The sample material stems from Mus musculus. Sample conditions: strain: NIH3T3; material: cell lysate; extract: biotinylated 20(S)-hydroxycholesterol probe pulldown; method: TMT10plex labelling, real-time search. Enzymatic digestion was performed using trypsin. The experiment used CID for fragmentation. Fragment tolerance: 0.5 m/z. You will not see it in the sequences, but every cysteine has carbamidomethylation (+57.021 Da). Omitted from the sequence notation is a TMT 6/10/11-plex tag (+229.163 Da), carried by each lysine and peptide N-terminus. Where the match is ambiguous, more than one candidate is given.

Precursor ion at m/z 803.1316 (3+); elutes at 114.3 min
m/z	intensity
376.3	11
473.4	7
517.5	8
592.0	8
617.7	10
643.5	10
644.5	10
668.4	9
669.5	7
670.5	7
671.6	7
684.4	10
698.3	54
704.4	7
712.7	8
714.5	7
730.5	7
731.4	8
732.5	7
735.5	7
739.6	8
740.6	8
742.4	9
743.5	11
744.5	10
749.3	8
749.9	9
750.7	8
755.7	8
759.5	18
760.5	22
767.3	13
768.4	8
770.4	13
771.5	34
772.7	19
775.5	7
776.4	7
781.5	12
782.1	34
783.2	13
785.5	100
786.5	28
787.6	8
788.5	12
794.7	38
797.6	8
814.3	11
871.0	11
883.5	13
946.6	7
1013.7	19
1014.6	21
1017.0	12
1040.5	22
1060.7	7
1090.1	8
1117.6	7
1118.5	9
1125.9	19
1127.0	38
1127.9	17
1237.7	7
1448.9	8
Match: VNSLSPADKQQIYEK
Match confidence: near certain
PTMs: only the fixed ones
Intensity explained: 25%
Protein: Presequence protease, mitochondrial (Pitrm1, Q8K411)
Species: Mus musculus
Order taken from the database: N2-L4, P6-A7, K9-Q10, Y13-E14
Marked peaks:
376.3	11	y1
473.4	7	?
517.5	8	?
592.0	8	?
617.7	10	?
643.5	10	b4
644.5	10	?
668.4	9	y3
669.5	7	?
670.5	7	?
671.6	7	?
684.4	10	?
698.3	54	y7^2
704.4	7	?
712.7	8	?
714.5	7	?
730.5	7	b5
731.4	8	?
732.5	7	?
735.5	7	?
739.6	8	?
740.6	8	?
742.4	9	?
743.5	11	?
744.5	10	?
749.3	8	?
749.9	9	b10^2
750.7	8	?
755.7	8	y8^2
759.5	18	?
760.5	22	?
767.3	13	?
768.4	8	?
770.4	13	?
771.5	34	?
772.7	19	?
775.5	7	?
776.4	7	?
781.5	12	y4
782.1	34	y9-H2O^2
783.2	13	?
785.5	100	?
786.5	28	?
787.6	8	?
788.5	12	?
794.7	38	?
797.6	8	?
814.3	11	b11^2
871.0	11	b12^2
883.5	13	?
946.6	7	?
1013.7	19	b8
1014.6	21	?
1017.0	12	b14^2
1040.5	22	y14^2
1060.7	7	?
1090.1	8	?
1117.6	7	?
1118.5	9	?
1125.9	19	?
1127.0	38	?
1127.9	17	?
1237.7	7	?
1448.9	8	?